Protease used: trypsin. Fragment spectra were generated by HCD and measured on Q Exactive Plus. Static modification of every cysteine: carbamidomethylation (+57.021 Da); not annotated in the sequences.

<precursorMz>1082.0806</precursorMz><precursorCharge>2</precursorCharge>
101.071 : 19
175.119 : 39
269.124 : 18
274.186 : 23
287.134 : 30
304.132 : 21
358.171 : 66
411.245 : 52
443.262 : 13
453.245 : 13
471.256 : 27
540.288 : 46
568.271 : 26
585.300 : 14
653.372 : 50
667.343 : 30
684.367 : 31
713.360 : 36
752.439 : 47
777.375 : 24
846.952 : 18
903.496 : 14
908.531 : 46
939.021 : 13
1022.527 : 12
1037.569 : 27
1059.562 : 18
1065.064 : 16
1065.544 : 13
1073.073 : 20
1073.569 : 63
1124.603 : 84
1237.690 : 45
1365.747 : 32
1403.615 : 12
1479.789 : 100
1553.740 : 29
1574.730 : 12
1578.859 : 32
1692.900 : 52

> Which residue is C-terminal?
Residue: arginine (R).

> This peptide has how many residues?
The peptide has 20 residues.

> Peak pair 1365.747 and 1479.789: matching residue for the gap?
They sit 114.042 apart, and that matches asparagine (N) (residue mass 114.043).

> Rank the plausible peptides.
GTQALNVNQLSEGVVLEHVR
Confidence: almost certain, 99%
Close rivals: -

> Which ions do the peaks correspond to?
1479.789 (y13) | 1124.603 (y10) | 358.171 (b4) | 1073.569 (precursor-NH3^2) | 1692.900 (y15) | 411.245 (y3) | 653.372 (y5) | 752.439 (y6) | 908.531 (y8) | 540.288 (y4) | 1237.690 (y11) | 175.119 (y1) | 1578.859 (y14) | 1365.747 (y12) | 684.367 (b7) | 667.343 (b7-NH3) | 287.134 (b3) | 471.256 (b5) | 1037.569 (y9) | 568.271 (b6-NH3) | 274.186 (y2) | 1073.073 (precursor-H2O^2) | 101.071 (immonium Q) | 269.124 (b3-H2O) | 846.952 (y15^2) | 903.496 (y16^2) | 585.300 (b6) | 453.245 (b5-H2O) | 443.262 (a5) | 939.021 (y17^2) | 1022.527 (b10-NH3)

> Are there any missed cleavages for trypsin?
None.

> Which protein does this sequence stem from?
Tyrosinase copper-binding domain-containing protein (Mp_5g15320, A0AAF6BIM1), residues 486 to 505.

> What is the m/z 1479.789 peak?
The peak at m/z 1479.789 is the ion y13, which here means the last 13 residues (NQLSEGVVLEHVR), charge 1+.

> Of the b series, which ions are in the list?
b3, b4, b5, b6 and b7.